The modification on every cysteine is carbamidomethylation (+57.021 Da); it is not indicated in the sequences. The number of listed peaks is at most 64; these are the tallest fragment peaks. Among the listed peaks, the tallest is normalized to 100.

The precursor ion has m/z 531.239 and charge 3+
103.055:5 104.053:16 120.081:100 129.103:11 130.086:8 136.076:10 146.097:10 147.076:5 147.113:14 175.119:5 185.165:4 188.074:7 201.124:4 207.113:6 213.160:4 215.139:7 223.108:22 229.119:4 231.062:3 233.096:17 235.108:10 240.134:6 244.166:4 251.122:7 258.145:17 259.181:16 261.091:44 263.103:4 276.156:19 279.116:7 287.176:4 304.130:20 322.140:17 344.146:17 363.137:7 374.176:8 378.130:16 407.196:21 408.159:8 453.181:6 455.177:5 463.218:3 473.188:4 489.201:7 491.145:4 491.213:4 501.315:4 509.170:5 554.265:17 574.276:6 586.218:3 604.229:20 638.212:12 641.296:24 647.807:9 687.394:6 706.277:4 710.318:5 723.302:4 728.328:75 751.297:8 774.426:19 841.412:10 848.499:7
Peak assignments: y1 = 147.113, y2 = 276.156, y3 = 407.196, y4 = 554.265, y5 = 641.296, y6 = 728.328, y7 = 841.412, b2 = 261.091, b3 = 374.176, b4 = 489.201, b5 = 604.229, b6 = 751.297, y1-H2O = 129.103, y1-NH3 = 130.086, y2-H2O = 258.145, y6-H2O = 710.318, b5-H2O = 586.218, a2 = 233.096, a6 = 723.302, int(LS) = 201.124, int(SF-CO) = 207.113, int(ID) = 229.119, int(DD) = 231.062, int(SF) = 235.108, int(FM-CO) = 251.122, int(DF) = 263.103, int(FM) = 279.116, int(SSF-H2O) = 304.130, int(SSF) = 322.140, int(IDD) = 344.146, int(DDF) = 378.130, int(FME) = 408.159, int(SSFM) = 453.181, int(DFLS) = 463.218, int(EIDD) = 473.188, int(IDDF) = 491.213, imm. M = 104.053, imm. F = 120.081
Likeliest peptide: MEIDDFLSSFMEK
Reliability: 99%
Calculated mass: 1590.6946 Da
Bond coverage: 11 of 12
Source protein: Vacuolar protein sorting-associated protein 37A (VPS37A, Q8NEZ2)
Taxon: Homo sapiens
Neutral mass: 1590.695 Da

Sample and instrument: Organism(s): Homo sapiens. Experimental condition: material: kidney tissue; method: LC-MS/MS, Q Exactive HF. Digested with trypsin. Peptides were fragmented with HCD.